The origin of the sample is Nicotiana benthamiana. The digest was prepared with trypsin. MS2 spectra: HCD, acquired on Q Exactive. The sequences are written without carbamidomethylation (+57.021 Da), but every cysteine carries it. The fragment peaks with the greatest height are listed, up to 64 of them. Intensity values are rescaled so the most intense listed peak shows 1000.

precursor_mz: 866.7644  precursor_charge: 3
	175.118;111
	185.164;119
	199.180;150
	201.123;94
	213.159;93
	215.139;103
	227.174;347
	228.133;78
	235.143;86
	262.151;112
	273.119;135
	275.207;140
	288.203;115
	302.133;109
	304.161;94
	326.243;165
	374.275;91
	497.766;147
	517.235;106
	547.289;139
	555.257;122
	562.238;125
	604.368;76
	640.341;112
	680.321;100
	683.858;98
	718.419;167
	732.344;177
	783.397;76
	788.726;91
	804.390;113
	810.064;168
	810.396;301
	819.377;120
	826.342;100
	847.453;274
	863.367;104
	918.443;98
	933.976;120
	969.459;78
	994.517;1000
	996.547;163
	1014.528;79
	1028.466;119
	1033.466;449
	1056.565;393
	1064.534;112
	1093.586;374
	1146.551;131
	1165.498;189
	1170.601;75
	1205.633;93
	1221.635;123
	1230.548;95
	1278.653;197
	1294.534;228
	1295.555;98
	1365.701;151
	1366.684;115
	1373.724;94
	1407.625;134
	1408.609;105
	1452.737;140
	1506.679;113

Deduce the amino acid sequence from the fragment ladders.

The uncharged mass of the precursor at m/z 866.7644 (3+) is 2597.271 Da.

y ladder, read from the C-terminal end, beginning with water plus a proton (19.018):
y2 275.207: +256.189 = perhaps K + K
y3 374.275: +99.068 = V
y5 604.368: +230.093 = a gap (could be E + T, or M + V, in either order)
y6 718.419: +114.051 = N
y7 847.453: +129.034 = E
y8 994.517: +147.064 = F
y9 1093.586: +99.069 = V
y10 1221.635: +128.049 = Q
y11 1278.653: +57.018 = G
y12 1365.701: +87.048 = S
y13 1452.737: +87.036 = S
Remainder from the last y ion to MH+: 1145.54 = an unassigned stretch

From the N-terminus, the b series, with one proton (1.007) as its origin:
b? 732.344: +731.337 = an unassigned stretch
b? 819.377: +87.033 = S
b? 918.443: +99.066 = V
b? 1033.466: +115.023 = D
b? 1146.551: +113.085 = L/I

So far the sequence reads <gap 731.337>SVDLSSGQVFEN<gap 230.093>V<gap 256.189>, with masses in place of the unread parts. Leu and Ile weigh the same, so both are written L.

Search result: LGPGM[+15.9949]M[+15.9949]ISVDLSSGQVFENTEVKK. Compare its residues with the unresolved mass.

LGPGM[+15.9949]M[+15.9949]I weighs 731.335, for the gap of 731.337.
TE weighs 230.090, for the gap of 230.093.
KK weighs 256.190, for the gap of 256.189.
Peptide mass: 2597.272 Da (calculated).

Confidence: 98%
Peak assignments:
int. IS: 201.123
int. QV: 228.133
int. SGQ: 273.119
y2: 275.207
int. SVD: 302.133
y3: 374.275
y8^2: 497.766
y9^2: 547.289
b6-CH4SO: 555.257
int. PGM[+15.9949]M[+15.9949]I: 562.238
y5: 604.368
y6: 718.419
b7: 732.344
y14^2: 783.397
y22^3: 810.064
y22^3+i: 810.396
b8: 819.377
y7: 847.453
b9: 918.443
y17^2: 933.976
y8: 994.517
b10: 1033.466
y9: 1093.586
b11: 1146.551
y10: 1221.635
y11: 1278.653
y12: 1365.701
y13: 1452.737